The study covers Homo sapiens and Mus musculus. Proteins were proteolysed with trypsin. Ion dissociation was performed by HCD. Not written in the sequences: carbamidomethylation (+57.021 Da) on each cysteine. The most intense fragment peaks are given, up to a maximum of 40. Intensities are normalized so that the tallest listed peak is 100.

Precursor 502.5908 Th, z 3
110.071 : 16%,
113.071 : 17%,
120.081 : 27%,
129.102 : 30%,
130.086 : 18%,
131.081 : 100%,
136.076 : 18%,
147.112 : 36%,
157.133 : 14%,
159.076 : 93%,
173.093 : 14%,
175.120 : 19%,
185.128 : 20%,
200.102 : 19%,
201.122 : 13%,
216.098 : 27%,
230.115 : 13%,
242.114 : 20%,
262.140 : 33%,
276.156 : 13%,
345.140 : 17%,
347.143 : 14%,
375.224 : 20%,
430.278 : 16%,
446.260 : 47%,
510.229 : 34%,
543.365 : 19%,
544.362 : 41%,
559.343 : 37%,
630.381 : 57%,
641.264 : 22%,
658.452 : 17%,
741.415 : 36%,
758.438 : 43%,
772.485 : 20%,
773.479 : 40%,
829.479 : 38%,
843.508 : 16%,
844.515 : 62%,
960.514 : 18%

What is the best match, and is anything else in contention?
GTTASQMAQALALDK - 99%

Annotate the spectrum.
ion	m/z
y1-H2O	129.10
y1-NH3	130.09
a2	131.08
y1	147.11
int. AL-CO	157.13
b2	159.08
int. TA	173.09
int. AL	185.13
int. AQ	200.10
int. SQ	216.10
b3-H2O	242.11
y2	262.14
y3	375.22
y4	446.26
y5	559.34
y6	630.38
y7-NH3	741.42
y7	758.44
y8	829.48
y9	960.51

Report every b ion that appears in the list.
b2.

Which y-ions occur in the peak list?
y1, y2, y3, y4, y5, y6, y7, y8 and y9.